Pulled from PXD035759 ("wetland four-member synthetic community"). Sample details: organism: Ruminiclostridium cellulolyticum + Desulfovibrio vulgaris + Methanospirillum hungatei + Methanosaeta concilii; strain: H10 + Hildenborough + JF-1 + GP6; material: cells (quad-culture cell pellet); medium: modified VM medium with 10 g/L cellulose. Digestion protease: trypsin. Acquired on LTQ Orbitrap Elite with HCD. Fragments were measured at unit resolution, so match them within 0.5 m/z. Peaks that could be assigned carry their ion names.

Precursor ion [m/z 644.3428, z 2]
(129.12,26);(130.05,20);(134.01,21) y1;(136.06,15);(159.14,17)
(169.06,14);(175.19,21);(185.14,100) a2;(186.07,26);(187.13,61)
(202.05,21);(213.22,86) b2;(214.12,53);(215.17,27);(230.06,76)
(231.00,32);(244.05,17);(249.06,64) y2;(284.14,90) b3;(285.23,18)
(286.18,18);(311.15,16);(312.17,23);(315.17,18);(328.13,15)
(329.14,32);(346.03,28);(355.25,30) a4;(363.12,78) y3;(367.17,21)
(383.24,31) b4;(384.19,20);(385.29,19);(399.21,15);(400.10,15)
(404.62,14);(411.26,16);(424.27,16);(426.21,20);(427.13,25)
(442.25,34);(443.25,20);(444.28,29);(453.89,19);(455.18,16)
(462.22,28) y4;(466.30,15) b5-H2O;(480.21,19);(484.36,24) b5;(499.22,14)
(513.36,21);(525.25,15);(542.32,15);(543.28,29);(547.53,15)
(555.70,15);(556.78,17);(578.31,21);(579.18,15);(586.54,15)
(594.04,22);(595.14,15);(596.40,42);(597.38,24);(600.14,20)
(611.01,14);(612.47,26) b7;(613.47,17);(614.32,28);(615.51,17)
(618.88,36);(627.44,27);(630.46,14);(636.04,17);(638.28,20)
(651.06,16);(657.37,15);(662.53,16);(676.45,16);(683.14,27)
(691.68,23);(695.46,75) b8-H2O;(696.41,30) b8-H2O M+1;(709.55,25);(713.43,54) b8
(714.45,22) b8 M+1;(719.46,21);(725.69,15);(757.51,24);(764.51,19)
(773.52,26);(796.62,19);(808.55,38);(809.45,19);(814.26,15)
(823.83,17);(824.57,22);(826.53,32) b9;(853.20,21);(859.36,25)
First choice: VIAVTGATLVNDD
Assignment confidence: 99%
Formula: C55H94N14O21
Intensity explained: 30%
Termini: one end was not made by the enzyme